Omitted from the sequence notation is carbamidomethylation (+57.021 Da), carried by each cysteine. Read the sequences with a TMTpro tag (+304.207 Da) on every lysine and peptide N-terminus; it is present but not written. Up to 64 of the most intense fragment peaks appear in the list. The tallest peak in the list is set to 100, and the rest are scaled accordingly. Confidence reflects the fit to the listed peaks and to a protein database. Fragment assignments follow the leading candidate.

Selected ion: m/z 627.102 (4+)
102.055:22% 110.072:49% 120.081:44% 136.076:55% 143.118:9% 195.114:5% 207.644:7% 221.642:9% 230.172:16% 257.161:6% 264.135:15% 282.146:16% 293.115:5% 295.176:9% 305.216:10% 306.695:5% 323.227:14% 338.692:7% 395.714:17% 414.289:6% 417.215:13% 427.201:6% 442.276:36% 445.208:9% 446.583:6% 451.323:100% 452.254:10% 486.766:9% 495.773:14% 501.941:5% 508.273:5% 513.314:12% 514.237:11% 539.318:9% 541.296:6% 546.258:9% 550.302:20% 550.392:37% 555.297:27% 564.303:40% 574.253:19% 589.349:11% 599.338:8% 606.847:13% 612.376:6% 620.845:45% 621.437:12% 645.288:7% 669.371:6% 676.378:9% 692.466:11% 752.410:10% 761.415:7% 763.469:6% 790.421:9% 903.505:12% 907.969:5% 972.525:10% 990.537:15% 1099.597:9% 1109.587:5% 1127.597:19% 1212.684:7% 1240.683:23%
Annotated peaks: 451.323: y1 +K, 550.392: y2 +V, 692.466: y4 +AA, 539.318: b2 +SF, 676.378: b3 +H, 338.692: b3++, 790.421: b4 +N, 395.714: b4++, 903.505: b5 +L, 452.254: b5++, 990.537: b6 +S, 495.773: b6++, 1127.597: b7 +H, 564.303: b7++, 1240.683: b8 +L, 620.845: b8++, 669.371: b9++ +P, 446.583: b9+++, 761.415: b11++ +PS, 972.525: b6-H2O, 486.766: b6-H2O++, 1109.587: b7-H2O, 555.297: b7-H2O++, 752.410: b11-H2O++, 1099.597: a7, 1212.684: a8, 195.114: internal-PP, 264.135: internal-PPS-H2O, 282.146: internal-PPS, 293.115: internal-YE, 445.208: internal-PPSY, 574.253: internal-PPSYE, 645.288: internal-PPSYEA, 102.055: immonium E, 110.072: immonium H, 120.081: immonium F, 136.076: immonium Y, 305.216: cleaved tag
Rank 1: SFHNLSHLPPSYEAAVK (confidence 0.99)
Modified residues: only the fixed ones; Chemical formula: C103[13C]14H179N25[15N]4O31; Species: Mus musculus; Neutral mass: 2504.379 Da; Order not shown by the fragments: S1-F2, P10-S11, Y12-E13

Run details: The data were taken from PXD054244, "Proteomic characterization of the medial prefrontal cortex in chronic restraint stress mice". organism=Mus musculus. The sample: material: medial prefrontal cortex. Digestion enzyme: trypsin. The spectra were recorded on Orbitrap Fusion Lumos.